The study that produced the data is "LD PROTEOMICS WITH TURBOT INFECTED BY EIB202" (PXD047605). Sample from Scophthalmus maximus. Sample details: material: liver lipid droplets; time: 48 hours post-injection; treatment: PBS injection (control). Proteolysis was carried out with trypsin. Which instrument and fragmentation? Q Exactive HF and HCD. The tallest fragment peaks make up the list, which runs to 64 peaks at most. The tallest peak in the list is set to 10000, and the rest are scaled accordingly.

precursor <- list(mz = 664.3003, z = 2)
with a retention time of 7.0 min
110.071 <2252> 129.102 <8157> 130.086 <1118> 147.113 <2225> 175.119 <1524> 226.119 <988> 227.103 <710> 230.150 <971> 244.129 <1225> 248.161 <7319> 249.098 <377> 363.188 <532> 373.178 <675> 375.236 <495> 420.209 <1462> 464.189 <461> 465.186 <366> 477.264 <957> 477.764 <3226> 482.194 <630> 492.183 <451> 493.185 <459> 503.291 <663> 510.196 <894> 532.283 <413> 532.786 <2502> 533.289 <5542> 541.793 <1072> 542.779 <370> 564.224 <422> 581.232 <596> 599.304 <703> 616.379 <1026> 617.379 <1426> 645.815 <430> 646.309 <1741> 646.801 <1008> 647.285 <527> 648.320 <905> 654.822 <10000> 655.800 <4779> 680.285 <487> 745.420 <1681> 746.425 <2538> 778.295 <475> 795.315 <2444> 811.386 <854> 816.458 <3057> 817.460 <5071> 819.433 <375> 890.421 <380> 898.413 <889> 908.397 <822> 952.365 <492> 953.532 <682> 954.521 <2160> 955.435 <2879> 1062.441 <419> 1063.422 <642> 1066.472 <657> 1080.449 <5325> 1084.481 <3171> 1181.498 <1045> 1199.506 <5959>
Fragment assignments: y1 = 147.11 | y2 = 248.16 | y3 = 363.19 | y4 = 420.21 | y5 = 533.29 | y6 = 648.32 | y7 = 811.39 | y8 = 898.41 | y9 = 955.44 | y10 = 1084.48 | y11 = 1199.51 | b2 = 244.13 | b6 = 680.29 | b7 = 795.32 | b8 = 908.40 | b10 = 1080.45 | b11 = 1181.50 | y1-H2O = 129.10 | y1-NH3 = 130.09 | y2-H2O = 230.15 | y10-H2O = 1066.47 | b2-H2O = 226.12 | b2-NH3 = 227.10 | b7-NH3 = 778.30 | b10-H2O = 1062.44 | b10-NH3 = 1063.42
Possible peptides:
1. KDEGSYDLGDTK (fairly high)
Modifications: none
Molecular formula: C55H86N14O24
Cleavages seen: 11 of 11
Observed mass: 1326.586 Da
Residues the ladder does not order: none